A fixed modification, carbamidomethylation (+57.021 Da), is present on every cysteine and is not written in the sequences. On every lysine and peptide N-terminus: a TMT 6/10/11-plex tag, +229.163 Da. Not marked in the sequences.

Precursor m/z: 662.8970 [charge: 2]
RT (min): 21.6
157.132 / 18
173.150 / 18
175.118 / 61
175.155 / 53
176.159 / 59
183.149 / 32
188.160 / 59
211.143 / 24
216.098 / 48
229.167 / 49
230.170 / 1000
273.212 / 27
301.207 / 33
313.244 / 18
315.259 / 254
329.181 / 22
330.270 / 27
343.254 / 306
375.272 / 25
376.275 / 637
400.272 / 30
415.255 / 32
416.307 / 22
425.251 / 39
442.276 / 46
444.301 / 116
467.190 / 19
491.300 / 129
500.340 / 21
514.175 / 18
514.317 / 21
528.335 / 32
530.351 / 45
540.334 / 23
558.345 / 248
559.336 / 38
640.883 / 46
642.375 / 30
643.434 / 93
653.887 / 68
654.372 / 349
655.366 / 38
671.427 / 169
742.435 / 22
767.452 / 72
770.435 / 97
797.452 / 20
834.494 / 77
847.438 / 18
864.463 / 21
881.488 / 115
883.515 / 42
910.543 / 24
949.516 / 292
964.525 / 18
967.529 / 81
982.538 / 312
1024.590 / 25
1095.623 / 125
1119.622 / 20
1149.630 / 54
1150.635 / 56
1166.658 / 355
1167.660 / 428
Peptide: ITNIYDK
Confidence: 99%
Formula: C55[13C]8H103N11[15N]2O17 | Monoisotopic mass: 1323.7804 Da | Explained intensity: 66% | Bond coverage: 6 of 6 | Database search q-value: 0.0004 | Source protein: Methyltransferase type 11 domain-containing protein (LOC424014, A0A8V0YKG3) | Residues: 209-215 | Species: Gallus gallus
Matched peaks:
376.275: y1
491.300: y2
654.372: y3
767.452: y4
881.488: y5
982.538: y6
343.254: b1
444.301: b2
558.345: b3
671.427: b4
834.494: b5
949.516: b6
864.463: y5-NH3
964.525: y6-H2O
540.334: b3-H2O
315.259: a1
416.307: a2
530.351: a3
643.434: a4
653.887: precursor-H2O^2+
216.098: int TN
329.181: int TNI
230.170: whole tag

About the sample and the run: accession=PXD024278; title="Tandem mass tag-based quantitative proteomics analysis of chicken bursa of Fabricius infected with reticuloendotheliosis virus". Sample species: Gallus gallus. Sample details: strain: specific-pathogen-free chicken; material: bursa of Fabricius; fraction: 5. Protein cleavage by trypsin. Fragmentation: HCD; instrument: Q Exactive Plus.